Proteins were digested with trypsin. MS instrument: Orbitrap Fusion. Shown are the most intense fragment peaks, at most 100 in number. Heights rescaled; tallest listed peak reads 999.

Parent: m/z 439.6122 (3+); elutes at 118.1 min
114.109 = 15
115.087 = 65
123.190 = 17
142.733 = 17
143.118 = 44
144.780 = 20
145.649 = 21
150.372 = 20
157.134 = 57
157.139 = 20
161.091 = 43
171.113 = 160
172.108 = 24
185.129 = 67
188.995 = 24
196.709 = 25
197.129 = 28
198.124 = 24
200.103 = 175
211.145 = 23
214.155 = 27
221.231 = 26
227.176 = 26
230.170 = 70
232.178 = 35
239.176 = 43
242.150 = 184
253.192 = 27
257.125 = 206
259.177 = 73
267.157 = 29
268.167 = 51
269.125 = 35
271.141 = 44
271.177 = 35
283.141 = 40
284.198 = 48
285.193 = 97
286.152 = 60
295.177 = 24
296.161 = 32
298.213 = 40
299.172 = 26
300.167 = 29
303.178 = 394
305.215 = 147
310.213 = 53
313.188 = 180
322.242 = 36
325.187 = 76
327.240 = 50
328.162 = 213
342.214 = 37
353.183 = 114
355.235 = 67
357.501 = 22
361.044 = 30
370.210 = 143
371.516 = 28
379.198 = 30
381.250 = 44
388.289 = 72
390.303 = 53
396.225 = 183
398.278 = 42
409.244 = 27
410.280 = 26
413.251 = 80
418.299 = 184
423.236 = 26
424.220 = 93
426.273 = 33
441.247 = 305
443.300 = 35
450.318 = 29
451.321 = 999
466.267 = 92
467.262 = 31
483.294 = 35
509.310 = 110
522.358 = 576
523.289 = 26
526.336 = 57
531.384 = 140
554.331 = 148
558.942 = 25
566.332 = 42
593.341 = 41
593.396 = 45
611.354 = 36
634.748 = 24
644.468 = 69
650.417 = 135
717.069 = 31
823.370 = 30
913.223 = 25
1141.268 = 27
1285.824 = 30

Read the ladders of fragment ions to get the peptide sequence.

The precursor ion (m/z 439.6122, charge 3+) has a neutral mass of 1315.815 Da.

y series, C-terminal end first, starting from the mass of water plus a proton (19.018):
y1 451.321: +432.303 = K(+304.21)
y2 522.358: +71.037 = A
y3 593.396: +71.038 = A
y4 650.417: +57.021 = G
From: last y ion; to: whole peptide (MH+); difference: 666.41 = an open gap

b ladder (N-terminus first), start = proton (1.007):
b2 171.113: +170.106 = a mass that would fit A + V, or G + L/I
b3 242.150: +71.037 = A
b4 370.210: +128.060 = Q
b5 441.247: +71.037 = A
b6 554.331: +113.084 = L/I

The complement of y 650.417 lies 113.08 from b 554.331: L/I

Putting the steps together: [gap 170.106]AQALLGAAK[+304.2071]. This is not a full sequence. Leu and Ile weigh the same, so both are written L.

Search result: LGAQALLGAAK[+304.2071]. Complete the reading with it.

170.106: LG, 170.106 by calculation
The peptide's calculated mass is 1315.815 Da.

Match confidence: firm
Marked peaks: 143.118 a2, 171.113 b2, 200.103 int(GAA), 214.155 a3, 242.150 b3, 257.125 int(GAQ), 271.141 int(AQA), 284.198 int(LLG), 298.213 int(ALL), 305.215 whole tag, 313.188 int(QAL), 328.162 int(GAQA), 342.214 a4, 353.183 b4-NH3, 355.235 int(ALLG), 370.210 b4, 413.251 a5, 423.236 b5-H2O, 424.220 b5-NH3, 426.273 int(QALL), 441.247 b5, 451.321 y1, 522.358 y2, 526.336 a6, 554.331 b6, 593.396 y3, 650.417 y4